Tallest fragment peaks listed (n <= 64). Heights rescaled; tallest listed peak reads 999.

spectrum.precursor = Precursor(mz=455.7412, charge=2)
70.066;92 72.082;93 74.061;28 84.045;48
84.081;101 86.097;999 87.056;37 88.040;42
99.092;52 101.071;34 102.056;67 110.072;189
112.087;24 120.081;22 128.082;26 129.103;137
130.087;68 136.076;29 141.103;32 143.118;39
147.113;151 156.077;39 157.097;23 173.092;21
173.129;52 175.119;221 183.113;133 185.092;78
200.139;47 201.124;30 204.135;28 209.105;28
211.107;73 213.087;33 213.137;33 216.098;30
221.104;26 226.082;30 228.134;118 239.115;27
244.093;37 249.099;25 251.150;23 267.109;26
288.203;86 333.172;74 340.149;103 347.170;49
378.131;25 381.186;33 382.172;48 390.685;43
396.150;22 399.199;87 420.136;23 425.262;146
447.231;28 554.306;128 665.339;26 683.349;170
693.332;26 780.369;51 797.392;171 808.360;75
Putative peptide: LNEEHLR, 99%
Modifications: none | Precursor mass error: +1.1 ppm | Explained intensity: 64% | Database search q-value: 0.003 | Protein: Myosin regulatory light chain (mlc-4, Q09510) | Position in protein: 118-124 | Organism: Caenorhabditis elegans | Order taken from the database: none
Ion assignments: 86.097 is Imm-L/I | 175.119 is y1 | 110.072 is Imm-H | 797.392 is y6 | 683.349 is y5 | 425.262 is y3 | 554.306 is y4 | 228.134 is b2 | 340.149 is b3-17 | 399.199 is y6^2 | 288.203 is y2 | 333.172 is y5-18^2 | 211.107 is b2-17 | 102.056 is Imm-E | 780.369 is y6-17 | 84.045 is Imm-E-18 | 200.139 is a2 | 390.685 is y6-17^2 | 244.093 is int. NE | 87.056 is Imm-N | 226.082 is int. NE-18 | 216.098 is int. NE-28 | 447.231 is p-17^2 | 239.115 is int. EH-28 | 267.109 is int. EH | 665.339 is y5-18 | 249.099 is int. EH-18 | 112.087 is Imm-R-17 | 251.150 is int. HL | 396.150 is int. EEH

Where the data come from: Species listed for the study: Caenorhabditis elegans and Homo sapiens. Proteolysis was carried out with trypsin. Tandem mass spectra were obtained on Q Exactive HF by means of HCD fragmentation.